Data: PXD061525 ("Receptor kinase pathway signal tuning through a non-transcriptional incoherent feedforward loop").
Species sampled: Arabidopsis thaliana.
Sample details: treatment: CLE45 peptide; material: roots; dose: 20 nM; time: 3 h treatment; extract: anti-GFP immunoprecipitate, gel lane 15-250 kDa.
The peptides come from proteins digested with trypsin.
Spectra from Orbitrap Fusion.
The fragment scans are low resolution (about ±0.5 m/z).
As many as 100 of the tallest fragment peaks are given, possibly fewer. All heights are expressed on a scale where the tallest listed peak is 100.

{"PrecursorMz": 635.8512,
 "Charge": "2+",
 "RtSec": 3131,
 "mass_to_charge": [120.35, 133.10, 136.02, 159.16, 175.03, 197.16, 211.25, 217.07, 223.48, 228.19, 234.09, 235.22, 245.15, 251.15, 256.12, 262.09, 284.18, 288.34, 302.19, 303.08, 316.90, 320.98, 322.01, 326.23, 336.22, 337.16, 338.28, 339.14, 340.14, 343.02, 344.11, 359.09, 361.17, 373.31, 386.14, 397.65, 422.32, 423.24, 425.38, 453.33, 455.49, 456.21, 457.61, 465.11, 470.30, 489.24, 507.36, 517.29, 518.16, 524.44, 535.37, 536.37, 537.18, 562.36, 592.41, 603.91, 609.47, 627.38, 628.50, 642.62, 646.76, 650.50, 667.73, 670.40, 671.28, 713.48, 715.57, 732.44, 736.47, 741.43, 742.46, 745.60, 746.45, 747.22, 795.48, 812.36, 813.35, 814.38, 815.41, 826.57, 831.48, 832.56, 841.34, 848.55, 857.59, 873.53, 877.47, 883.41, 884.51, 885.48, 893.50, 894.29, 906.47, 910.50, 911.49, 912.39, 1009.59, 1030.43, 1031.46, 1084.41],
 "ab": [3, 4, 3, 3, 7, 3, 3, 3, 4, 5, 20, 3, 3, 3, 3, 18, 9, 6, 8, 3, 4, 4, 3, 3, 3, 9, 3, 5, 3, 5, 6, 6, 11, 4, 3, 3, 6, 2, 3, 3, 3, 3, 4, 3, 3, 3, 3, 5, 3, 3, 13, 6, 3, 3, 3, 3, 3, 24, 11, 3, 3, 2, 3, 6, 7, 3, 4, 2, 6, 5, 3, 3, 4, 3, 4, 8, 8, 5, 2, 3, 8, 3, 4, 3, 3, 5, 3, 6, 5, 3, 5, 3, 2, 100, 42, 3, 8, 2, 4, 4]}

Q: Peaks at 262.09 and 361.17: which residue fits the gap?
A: Measured gap 99.08 versus residue mass 99.07: a match to valine (V).

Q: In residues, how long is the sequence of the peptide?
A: It contains 10 residues.

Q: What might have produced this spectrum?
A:
- NFVPWPIEIR (confident)

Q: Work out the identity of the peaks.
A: imm W (159.16) | y1 (175.03) | a2 (234.09) | b2-17 (245.15) | b2 (262.09) | y2 (288.34) | b3-17 (344.11) | b3 (361.17) | y5 (627.38) | y5+i (628.50) | b6 (741.43) | y6-18 (795.48) | y6 (813.35) | y6+i (814.38) | y7-17 (893.50) | y7 (910.50) | y7+i (911.49) | y8 (1009.59)